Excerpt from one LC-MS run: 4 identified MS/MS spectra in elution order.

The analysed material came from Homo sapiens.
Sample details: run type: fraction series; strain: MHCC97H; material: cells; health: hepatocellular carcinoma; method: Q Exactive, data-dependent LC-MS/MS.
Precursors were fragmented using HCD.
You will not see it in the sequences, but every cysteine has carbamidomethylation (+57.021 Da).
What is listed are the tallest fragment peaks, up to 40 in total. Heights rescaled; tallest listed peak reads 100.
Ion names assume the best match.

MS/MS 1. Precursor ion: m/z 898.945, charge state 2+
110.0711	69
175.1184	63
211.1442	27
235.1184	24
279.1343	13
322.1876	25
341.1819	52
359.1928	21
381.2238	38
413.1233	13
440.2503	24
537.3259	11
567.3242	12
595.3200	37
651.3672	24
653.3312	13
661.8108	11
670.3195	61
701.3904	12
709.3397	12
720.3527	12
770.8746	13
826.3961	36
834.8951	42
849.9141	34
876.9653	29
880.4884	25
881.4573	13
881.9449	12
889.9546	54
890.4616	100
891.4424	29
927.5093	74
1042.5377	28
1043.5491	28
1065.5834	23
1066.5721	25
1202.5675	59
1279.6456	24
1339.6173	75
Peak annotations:
381.2238	y3
537.3259	y4
651.3672	y5
927.5093	y7
1042.5377	y8
1202.5675	y9
1339.6173	y10
670.3195	y10^2
359.1928	b4
595.3200	b6
661.8108	y10-NH3^2
341.1819	b4-H2O
440.2503	b5-H2O
567.3242	a6
889.9546	prec-H2O^2
235.1184	int(PH)
413.1233	int(HCD)
110.0711	Imm-H
890.4616	prec-H2O^2+i
1043.5491	y8+i
Plausible peptides:
1) VGTTVHCDYLNRPHK (prob. 99%)
Protein match: Transcription initiation factor TFIID subunit 1 (TAF1, P21675) | Protein positions: 1379-1393

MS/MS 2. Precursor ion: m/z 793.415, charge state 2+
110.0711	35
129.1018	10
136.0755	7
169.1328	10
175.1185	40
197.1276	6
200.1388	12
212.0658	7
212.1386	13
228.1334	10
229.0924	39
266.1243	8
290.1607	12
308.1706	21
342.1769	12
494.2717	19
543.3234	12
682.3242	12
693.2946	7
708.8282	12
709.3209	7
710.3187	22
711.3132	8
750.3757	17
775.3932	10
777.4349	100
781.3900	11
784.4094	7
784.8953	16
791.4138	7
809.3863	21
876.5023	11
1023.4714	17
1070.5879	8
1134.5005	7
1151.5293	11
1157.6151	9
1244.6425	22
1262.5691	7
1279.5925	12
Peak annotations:
175.1185	y1
543.3234	y5
777.4349	y7
876.5023	y8
1070.5879	y10
1157.6151	y11
1244.6425	y12
229.0924	b2
342.1769	b3
710.3187	b7
809.3863	b8
212.0658	b2-NH3
693.2946	b7-NH3
682.3242	a7
781.3900	a8
784.4094	prec-H2O^2
784.8953	prec-NH3^2
169.1328	int(VP-CO)
197.1276	int(VP)
200.1388	int(NI-CO)
228.1334	int(NI)
110.0711	Imm-H
Plausible peptides:
1) NNISSGHVPHGPLTR (prob. 99%)
Protein match: Double-stranded RNA-binding protein Staufen homolog 1 (STAU1, O95793) | Protein positions: 474-488

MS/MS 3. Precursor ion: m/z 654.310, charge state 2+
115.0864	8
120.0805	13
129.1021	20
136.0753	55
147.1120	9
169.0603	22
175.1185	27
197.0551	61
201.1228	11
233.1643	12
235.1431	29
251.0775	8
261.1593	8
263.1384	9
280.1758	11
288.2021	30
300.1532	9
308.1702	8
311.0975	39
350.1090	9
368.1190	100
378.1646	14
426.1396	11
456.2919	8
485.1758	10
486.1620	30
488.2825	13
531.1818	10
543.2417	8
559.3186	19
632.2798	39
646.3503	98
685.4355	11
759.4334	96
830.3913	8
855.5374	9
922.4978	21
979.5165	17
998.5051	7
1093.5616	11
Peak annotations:
175.1185	y1
288.2021	y2
488.2825	y4
559.3186	y5
646.3503	y6
759.4334	y7
922.4978	y8
979.5165	y9
1093.5616	y10
197.0551	b2-H2O
311.0975	b3-H2O
368.1190	b4-H2O
531.1818	b5-H2O
201.1228	int(IS)
136.0753	Imm-Y
Plausible peptides:
1) [+42.0106]-DGNGYISAAELR (prob. 90%)

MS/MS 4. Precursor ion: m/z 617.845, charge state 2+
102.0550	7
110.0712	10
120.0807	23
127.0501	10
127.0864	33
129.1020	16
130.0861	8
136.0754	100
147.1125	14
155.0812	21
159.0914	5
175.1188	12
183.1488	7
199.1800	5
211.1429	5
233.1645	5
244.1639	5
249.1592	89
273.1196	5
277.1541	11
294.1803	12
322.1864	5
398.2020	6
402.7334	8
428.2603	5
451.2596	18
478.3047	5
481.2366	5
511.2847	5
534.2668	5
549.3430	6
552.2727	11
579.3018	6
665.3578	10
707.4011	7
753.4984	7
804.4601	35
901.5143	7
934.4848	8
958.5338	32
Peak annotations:
147.1125	y1
294.1803	y2
478.3047	y4
549.3430	y5
707.4011	y7
804.4601	y8
402.7334	y8^2
901.5143	y9
451.2596	y9^2
958.5338	y10
277.1541	b2
129.1020	y1-H2O
130.0861	y1-NH3
249.1592	a2
127.0864	int(GP-CO)
155.0812	int(GP)
398.2020	int(PSAAA)
511.2847	int(PSAAAI)
120.0807	Imm-F
136.0754	Imm-Y
Plausible peptides:
1) YIGPPSAAAIFK (prob. 99%)
Protein match: Pachytene checkpoint protein 2 homolog (TRIP13, Q15645) | Protein positions: 318-329